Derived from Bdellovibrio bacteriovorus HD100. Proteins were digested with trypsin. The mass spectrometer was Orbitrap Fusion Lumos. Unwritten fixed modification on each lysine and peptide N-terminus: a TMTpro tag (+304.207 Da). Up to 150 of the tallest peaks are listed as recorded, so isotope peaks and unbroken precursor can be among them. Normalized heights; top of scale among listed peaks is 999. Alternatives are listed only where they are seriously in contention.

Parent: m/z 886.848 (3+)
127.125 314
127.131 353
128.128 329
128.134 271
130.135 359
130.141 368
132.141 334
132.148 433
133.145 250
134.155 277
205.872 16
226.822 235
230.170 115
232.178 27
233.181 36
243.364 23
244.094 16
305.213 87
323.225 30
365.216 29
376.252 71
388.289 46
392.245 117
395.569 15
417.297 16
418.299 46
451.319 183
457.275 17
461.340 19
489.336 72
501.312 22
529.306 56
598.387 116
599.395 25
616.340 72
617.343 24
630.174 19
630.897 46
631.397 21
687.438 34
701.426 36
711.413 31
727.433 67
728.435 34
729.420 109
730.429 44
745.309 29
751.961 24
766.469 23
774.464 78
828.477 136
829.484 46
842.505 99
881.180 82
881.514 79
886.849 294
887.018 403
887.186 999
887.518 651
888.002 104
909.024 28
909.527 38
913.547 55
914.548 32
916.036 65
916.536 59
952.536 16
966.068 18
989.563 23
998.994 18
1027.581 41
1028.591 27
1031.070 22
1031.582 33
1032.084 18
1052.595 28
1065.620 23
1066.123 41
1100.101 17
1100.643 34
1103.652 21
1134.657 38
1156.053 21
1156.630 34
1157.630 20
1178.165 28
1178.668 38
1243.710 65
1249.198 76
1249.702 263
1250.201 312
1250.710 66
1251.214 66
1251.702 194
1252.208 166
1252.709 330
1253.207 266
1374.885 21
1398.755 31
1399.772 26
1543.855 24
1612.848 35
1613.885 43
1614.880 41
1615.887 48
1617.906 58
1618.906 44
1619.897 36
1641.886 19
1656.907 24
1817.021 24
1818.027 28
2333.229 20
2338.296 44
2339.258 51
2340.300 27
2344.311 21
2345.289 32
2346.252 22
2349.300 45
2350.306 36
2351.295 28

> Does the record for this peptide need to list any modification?
Nope.

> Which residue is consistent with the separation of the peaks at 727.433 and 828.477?
The residue matching the gap of 101.044 is threonine (T), residue mass 101.048.

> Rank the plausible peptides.
SHSLIANEELKTEFK (high)

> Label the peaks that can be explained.
* 451.319 = y1
* 598.387 = y2
* 727.433 = y3
* 828.477 = y4
* 630.897 = y5++
* 687.438 = y6++
* 751.961 = y7++
* 1817.021 = y10
* 909.024 = y10++
* 1065.620 = y13++
* 392.245 = b1
* 529.306 = b2
* 616.340 = b3
* 729.420 = b4
* 365.216 = b4++
* 842.505 = b5
* 913.547 = b6
* 457.275 = b6++
* 1027.581 = b7
* 1156.630 = b8
* 1398.755 = b10
* 916.036 = b11++
* 1031.070 = b13++
* 711.413 = b4-H2O
* 501.312 = a2
* 701.426 = a4
* 881.180 = prec-NH3+++
* 886.849 = prec+++
* 305.213 = intact tag
* 127.125 = tag reporter
* 127.131 = tag reporter
* 128.128 = tag reporter
* 128.134 = tag reporter
* 130.135 = tag reporter
* 130.141 = tag reporter
* 132.141 = tag reporter
* 132.148 = tag reporter
* 133.145 = tag reporter
* 134.155 = tag reporter
* 599.395 = y2 M+1
* 617.343 = b3 M+1
* 631.397 = y5++ M+1
* 728.435 = y3 M+1
* 730.429 = b4 M+1
* 829.484 = y4 M+1
* 881.514 = prec-NH3+++ M+1
* 909.527 = y10++ M+1
* 914.548 = b6 M+1
* 916.536 = b11++ M+1
* 1028.591 = b7 M+1
* 1066.123 = y13++ M+1
* 1157.630 = b8 M+1
* 1818.027 = y10 M+1

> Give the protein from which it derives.
Serine protein kinase (prkA, Q6MR70), residues 498 to 512.

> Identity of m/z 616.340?
m/z 616.340 represents b3, namely the first 3 residues (SHS), charge 1+.